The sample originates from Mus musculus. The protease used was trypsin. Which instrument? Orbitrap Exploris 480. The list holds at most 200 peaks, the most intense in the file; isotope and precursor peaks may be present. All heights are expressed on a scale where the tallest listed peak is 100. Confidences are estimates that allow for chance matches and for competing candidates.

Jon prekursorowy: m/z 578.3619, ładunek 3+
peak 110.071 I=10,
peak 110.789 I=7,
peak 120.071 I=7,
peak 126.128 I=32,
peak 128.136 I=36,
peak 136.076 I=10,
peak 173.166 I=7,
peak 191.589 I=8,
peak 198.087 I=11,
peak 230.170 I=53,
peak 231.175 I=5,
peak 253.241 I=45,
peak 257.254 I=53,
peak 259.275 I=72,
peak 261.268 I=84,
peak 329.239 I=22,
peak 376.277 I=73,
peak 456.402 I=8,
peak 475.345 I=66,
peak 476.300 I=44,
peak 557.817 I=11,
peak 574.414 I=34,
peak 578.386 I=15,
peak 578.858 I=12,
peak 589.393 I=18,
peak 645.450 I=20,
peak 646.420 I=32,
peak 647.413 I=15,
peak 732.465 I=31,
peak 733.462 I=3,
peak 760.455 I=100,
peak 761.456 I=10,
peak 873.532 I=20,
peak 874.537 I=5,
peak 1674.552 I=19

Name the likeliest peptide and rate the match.
(+229.16)-VFIGNLNTAVVK(+229.16), 99%

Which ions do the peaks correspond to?
mz,ion
126.128,reporter ion
128.136,reporter ion
230.170,tag ion
231.175,tag ion iso1
329.239,b1
376.277,y1
475.345,y2
476.300,b2
574.414,y3
589.393,b3
645.450,y4
646.420,b4
732.465,a5
733.462,a5 iso1
760.455,b5
761.456,b5 iso1
873.532,b6
874.537,b6 iso1

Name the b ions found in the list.
b1, b2, b3, b4, b5 and b6.

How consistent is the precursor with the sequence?
Computed m/z 578.3624, giving -0.8 ppm error.

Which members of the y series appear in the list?
y1, y2, y3 and y4.

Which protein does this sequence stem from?
RNA-binding protein Raly (Raly, Q64012), residues 23 to 34.